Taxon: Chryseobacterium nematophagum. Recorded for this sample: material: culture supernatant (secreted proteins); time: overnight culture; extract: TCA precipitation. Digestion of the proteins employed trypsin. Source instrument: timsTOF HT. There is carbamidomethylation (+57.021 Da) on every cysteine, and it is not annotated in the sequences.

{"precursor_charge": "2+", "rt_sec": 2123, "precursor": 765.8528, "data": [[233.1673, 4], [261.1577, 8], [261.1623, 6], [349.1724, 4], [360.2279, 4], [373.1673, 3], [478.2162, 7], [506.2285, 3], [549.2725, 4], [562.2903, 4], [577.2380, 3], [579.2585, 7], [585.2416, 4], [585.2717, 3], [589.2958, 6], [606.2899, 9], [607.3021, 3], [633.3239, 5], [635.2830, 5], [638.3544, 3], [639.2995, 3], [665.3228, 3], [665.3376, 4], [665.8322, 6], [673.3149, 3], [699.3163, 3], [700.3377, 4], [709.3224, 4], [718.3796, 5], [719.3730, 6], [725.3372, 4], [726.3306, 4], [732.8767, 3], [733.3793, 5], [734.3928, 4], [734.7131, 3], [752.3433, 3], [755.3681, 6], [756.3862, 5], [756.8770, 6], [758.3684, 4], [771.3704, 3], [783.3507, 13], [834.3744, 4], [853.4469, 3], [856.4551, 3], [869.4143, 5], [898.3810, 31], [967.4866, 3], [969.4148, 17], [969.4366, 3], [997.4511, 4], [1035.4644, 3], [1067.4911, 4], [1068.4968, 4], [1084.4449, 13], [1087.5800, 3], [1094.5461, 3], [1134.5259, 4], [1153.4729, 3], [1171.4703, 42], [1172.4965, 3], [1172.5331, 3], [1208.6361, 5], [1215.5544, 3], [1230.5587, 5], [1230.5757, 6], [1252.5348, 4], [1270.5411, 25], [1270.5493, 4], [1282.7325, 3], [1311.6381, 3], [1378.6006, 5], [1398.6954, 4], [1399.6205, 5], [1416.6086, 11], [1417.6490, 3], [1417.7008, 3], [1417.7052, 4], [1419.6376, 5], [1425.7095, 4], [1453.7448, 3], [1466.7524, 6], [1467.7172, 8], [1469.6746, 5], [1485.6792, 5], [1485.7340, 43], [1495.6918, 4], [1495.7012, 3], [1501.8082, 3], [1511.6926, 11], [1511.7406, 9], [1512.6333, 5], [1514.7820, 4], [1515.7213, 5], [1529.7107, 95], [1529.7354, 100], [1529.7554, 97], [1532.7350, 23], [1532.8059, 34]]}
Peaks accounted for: 349.1724 (y3 +DSK); 478.2162 (y4 +E); 579.2585 (y5 +T); 726.3306 (y6 +F); 783.3507 (y7 +G); 898.3810 (y8 +N(deam)); 969.4148 (y9 +A); 1084.4449 (y10 +D); 1171.4703 (y11 +S); 1270.5411 (y12 +V); 261.1577 (b2 +IF); 360.2279 (b3 +V); 562.2903 (b5 +SD); 633.3239 (b6 +A); 1153.4729 (y11-18); 577.2380 (y11-18^2+); 1252.5348 (y12-18); 1399.6205 (y13-18); 1035.4644 (b10-18); 233.1673 (a2)
Proposed peptide: IFVSDAN(deam)GFTEDSK
Est. probability: 99%
Modified residues: deamidation on N7; Molecular formula: C67H99N15O26; Matched intensity: 23%; Backbone bonds with an ion: 10 of 13; Order not fixed by the main ion series: I1-F2, D12-K14